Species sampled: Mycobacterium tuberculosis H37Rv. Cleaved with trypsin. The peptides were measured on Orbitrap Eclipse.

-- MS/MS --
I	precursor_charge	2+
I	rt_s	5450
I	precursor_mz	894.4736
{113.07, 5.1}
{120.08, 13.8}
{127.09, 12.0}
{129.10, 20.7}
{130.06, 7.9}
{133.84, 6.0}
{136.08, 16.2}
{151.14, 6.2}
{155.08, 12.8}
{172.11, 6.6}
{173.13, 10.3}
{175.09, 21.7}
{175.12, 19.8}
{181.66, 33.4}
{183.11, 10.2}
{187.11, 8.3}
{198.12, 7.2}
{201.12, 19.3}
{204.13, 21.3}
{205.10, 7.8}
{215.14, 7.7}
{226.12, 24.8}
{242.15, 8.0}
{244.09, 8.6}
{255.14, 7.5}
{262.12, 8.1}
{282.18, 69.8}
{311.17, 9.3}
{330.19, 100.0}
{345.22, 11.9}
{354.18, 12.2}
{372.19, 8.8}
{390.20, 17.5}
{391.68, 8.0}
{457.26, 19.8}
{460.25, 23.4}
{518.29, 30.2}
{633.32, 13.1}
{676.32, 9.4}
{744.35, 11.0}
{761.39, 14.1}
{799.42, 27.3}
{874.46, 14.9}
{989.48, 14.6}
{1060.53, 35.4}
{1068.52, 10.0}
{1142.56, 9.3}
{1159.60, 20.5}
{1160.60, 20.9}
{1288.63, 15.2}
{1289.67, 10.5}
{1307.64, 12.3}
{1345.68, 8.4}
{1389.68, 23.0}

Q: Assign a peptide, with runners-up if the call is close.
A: LSVVTEVADIQDKGEGK - confident, 99%

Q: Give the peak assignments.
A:
129.10: y1-H2O
173.13: a2
183.11: b2-H2O
187.11: y2-NH3
201.12: b2
204.13: y2
242.15: internal-IQ
244.09: internal-QD
282.18: b3-H2O
372.19: y4-H2O
390.20: y4
518.29: y5
633.32: y6
744.35: y7-NH3
874.46: y8
989.48: y9
1060.53: y10
1142.56: y11-NH3
1159.60: y11
1160.60: y11 13C
1288.63: y12
1389.68: y13

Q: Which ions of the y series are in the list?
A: y2, y4, y5, y6, y8, y9, y10, y11, y12 and y13.

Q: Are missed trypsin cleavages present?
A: Count: 1. Location: after K13.

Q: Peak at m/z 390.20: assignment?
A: Assignment for m/z 390.20: y4, i.e. the last 4 residues (GEGK), charge 1+.

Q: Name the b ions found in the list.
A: b2.